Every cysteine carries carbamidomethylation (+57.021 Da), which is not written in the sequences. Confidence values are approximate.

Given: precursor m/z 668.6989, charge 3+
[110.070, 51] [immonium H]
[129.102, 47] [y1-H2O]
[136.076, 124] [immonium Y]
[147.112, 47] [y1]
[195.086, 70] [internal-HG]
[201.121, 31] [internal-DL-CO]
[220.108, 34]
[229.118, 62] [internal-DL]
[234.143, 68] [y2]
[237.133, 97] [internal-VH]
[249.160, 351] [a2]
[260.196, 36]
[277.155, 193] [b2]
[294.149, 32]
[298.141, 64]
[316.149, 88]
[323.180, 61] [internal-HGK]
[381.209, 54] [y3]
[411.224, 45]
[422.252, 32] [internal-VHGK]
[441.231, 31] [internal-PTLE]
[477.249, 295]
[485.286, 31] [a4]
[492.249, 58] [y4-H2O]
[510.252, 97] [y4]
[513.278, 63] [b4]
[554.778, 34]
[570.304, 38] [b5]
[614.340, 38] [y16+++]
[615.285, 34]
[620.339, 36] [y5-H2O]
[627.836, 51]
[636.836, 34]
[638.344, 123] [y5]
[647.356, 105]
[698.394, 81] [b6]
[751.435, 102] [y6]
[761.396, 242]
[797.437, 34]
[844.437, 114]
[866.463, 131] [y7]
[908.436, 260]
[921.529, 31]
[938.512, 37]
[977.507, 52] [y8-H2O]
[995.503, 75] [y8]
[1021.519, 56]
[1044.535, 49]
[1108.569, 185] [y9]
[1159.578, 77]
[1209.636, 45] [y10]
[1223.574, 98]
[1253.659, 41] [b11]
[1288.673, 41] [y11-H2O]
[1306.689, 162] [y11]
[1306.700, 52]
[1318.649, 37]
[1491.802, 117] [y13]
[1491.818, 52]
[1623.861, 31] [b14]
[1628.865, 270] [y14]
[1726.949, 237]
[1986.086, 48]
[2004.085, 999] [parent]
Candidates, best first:
#1 YIVHGKPTLEDLKEFSK - 99%
Modifications: none
Theoretical neutral mass: 2003.0728 Da
Mass error: +1.0 ppm
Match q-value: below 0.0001
Taxon: Sus scrofa

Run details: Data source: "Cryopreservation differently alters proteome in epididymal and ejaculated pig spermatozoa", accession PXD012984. The sample material stems from Sus scrofa domesticus. The study compares the proteome of fresh and frozen-thawed boar spermatozoa taken from the cauda epididymis and from the ejaculate of the same boars, which differ in how well they survive freezing. Four sperm sources (fresh and frozen-thawed, epididymal and ejaculated) were quantified by SWATH with three technical replicates each. The proteins had been digested by trypsin. Spectra were acquired on TripleTOF 5600.